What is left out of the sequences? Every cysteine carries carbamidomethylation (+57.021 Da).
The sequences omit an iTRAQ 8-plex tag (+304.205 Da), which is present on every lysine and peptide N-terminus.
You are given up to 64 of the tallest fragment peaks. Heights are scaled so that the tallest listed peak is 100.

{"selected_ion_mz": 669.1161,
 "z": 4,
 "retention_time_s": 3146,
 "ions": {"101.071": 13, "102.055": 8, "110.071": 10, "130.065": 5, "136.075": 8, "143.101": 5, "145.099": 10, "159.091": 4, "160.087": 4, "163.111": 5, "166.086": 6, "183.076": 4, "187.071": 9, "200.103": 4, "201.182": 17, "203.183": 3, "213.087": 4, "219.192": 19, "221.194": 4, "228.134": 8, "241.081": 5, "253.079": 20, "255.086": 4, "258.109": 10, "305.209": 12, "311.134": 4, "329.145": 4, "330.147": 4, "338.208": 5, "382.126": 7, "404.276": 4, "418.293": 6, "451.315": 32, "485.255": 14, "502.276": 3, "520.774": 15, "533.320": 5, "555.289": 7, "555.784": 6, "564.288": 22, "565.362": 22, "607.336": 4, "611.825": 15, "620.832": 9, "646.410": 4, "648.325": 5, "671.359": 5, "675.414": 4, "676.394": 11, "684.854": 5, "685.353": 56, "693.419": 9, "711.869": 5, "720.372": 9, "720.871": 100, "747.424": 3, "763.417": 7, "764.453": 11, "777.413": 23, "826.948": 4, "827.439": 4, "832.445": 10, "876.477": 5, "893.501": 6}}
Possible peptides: {"NNDALHASLEALVQEAQNK": "99%"}
Mods: only the fixed ones | Matched intensity: 68% | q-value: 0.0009
Fragment ions:
y1 +K 451.315
y2 +N 565.362
y3 +Q 693.419
y4 +A 764.453
y5 +E 893.501
b3 +NND 648.325
b5 +AL 832.445
b6^2 +H 485.255
b7^2 +A 520.774
b8^2 +S 564.288
b9^2 +L 620.832
b10^2 +E 685.353
b11^2 +A 720.871
b12^2 +L 777.413
b13^2 +V 826.948
y3-NH3 676.394
y4-NH3 747.424
y5-NH3 876.477
y6-H2O^2 502.276
b8-H2O^2 555.289
b9-H2O^2 611.825
b11-H2O^2 711.869
int(DA) 187.071
int(AQ) 200.103
int(VQ) 228.134
int(QE) 258.109
int(QEA-H2O) 311.134
int(QEA) 329.145
Q immonium 101.071
E immonium 102.055
H immonium 110.071

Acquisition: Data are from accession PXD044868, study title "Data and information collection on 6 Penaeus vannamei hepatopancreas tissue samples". The specimen is from Penaeus vannamei. Sample conditions: material: hepatopancreas; treatment: white spot syndrome virus infection; time: 12 h post infection. Protein cleavage by trypsin. Recorded on Q Exactive HF.